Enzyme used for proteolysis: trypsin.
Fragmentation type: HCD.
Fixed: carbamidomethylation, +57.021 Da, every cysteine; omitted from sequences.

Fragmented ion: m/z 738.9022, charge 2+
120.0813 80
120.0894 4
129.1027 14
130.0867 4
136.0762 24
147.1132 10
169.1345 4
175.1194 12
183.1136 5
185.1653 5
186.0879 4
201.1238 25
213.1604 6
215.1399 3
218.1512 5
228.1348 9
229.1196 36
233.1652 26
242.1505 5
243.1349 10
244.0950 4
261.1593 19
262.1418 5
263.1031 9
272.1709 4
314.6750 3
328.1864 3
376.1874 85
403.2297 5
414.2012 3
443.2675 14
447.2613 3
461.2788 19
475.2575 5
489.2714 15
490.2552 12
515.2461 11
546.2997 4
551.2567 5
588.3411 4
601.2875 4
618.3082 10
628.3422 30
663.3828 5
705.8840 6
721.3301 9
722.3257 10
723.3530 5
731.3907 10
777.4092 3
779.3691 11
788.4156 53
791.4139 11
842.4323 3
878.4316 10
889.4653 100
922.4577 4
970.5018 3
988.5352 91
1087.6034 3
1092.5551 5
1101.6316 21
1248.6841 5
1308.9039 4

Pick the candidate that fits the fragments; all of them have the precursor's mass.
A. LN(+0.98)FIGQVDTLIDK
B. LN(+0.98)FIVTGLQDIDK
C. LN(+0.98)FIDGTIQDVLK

Choose B, LN(+0.98)FIVTGLQDIDK.

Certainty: 99%
Interpreted peaks:
immonium F 120.0813
y1-H2O 129.1027
y1-NH3 130.0867
y1 147.1132
IV-CO internal 185.1653
a2 201.1238
IV internal 213.1604
b2 229.1196
FI-CO internal 233.1652
LQ internal 242.1505
QD internal 244.0950
FI internal 261.1593
y2 262.1418
N(+0.98)F internal 263.1031
b3 376.1874
GLQD internal 414.2012
a4 461.2788
N(+0.98)FIV internal 475.2575
b4 489.2714
y4 490.2552
b5 588.3411
y5-NH3 601.2875
y5 618.3082
y6 731.3907
y7 788.4156
y8 889.4653
y9 988.5352
y10 1101.6316
y11 1248.6841